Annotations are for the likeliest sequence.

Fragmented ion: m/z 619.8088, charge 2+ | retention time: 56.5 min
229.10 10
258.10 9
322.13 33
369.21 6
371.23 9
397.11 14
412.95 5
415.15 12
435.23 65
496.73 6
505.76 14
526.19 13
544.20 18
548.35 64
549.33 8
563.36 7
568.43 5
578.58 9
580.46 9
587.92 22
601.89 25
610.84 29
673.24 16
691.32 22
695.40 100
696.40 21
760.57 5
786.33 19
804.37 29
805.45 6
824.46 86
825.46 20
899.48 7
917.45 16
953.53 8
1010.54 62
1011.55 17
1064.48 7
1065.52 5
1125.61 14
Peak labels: {"322.13": "y(2)", "435.23": "y(3)", "548.35": "y(4)", "695.40": "y(5)", "824.46": "y(6)", "412.95": "y(6)^2", "953.53": "y(7)", "1010.54": "y(8)", "505.76": "y(8)^2", "1125.61": "y(9)", "563.36": "y(9)^2", "229.10": "b(2)", "415.15": "b(4)", "544.20": "b(5)", "691.32": "b(6)", "804.37": "b(7)", "917.45": "b(8)", "1064.48": "b(9)", "496.73": "y(8)-H2O^2", "397.11": "b(4)-H2O", "526.19": "b(5)-H2O", "673.24": "b(6)-H2O", "786.33": "b(7)-H2O", "899.48": "b(8)-H2O", "258.10": "a(3)", "610.84": "parent-H2O^2", "549.33": "y(4)+i", "696.40": "y(5)+i", "805.45": "b(7)+i", "825.46": "y(6)+i", "1011.55": "y(8)+i", "1065.52": "b(9)+i"}
First choice: LDGEEFLIM[Oxidation]R - high, 99%
Mods: oxidation on M9
Monoisotopic mass: 1237.6013 Da
Precursor mass error: +1.4 ppm
Matched intensity: 89%
Bonds covered: 9 of 9
Protein match: Co-chaperonin GroES (groES, A0A7W8E5M4)
Protein positions: 80-89
Neutral mass: 1237.603 Da

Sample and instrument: Sample organism: Granulicella sp. Sample conditions: strain: 5B5; genome: CP046444; material: cells (cytosolic protein extract); time: day 4 of growth; medium: PSYL5 medium. Digested with trypsin. The peptide ions were fragmented by CID; the mass spectrometer was LTQ Orbitrap Velos. Low-resolution MS/MS; allow 0.5 m/z on fragment masses.